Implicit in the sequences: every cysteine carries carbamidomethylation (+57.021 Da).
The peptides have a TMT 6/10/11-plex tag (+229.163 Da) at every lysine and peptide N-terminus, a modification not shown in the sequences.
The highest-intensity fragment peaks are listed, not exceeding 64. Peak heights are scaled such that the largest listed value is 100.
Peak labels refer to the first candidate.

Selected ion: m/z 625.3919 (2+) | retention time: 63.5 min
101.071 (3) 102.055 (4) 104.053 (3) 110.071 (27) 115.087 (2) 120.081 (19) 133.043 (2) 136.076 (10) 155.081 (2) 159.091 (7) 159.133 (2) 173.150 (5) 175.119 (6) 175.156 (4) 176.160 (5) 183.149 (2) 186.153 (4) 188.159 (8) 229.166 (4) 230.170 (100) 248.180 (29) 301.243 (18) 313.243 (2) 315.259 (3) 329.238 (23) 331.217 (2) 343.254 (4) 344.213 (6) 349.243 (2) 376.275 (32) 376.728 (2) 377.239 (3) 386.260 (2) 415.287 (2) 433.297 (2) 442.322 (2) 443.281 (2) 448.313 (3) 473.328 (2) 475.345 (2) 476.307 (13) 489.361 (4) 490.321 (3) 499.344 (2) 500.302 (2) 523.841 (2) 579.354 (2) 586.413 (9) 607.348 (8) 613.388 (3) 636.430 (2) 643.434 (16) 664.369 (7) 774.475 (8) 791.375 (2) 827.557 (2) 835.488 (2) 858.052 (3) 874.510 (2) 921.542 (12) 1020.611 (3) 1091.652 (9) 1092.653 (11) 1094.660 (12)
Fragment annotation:
104.053,Imm-M
120.081,Imm-F
230.170,tag ion
301.243,a1
329.238,b1
376.275,y1
448.313,a2
476.307,b2
489.361,y2
579.354,a3
586.413,y3
607.348,b3
643.434,y4
664.369,b4
774.475,y5
874.510,b6
921.542,y6
Peptide candidates: {"VFMGPLK": 0.99}
Modified residues: only the fixed ones
Error: +1.8 ppm
Share of listed intensity explained: 56%
Organism: Oreochromis niloticus
Neutral mass: 1248.769 Da
Order not fixed by the main ion series: none

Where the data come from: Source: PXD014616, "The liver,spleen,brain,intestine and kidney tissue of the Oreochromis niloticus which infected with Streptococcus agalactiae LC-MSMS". The sample was taken from Oreochromis niloticus niloticus. The sample: fraction: 10. Proteolysis: trypsin. Acquired on Q Exactive with HCD.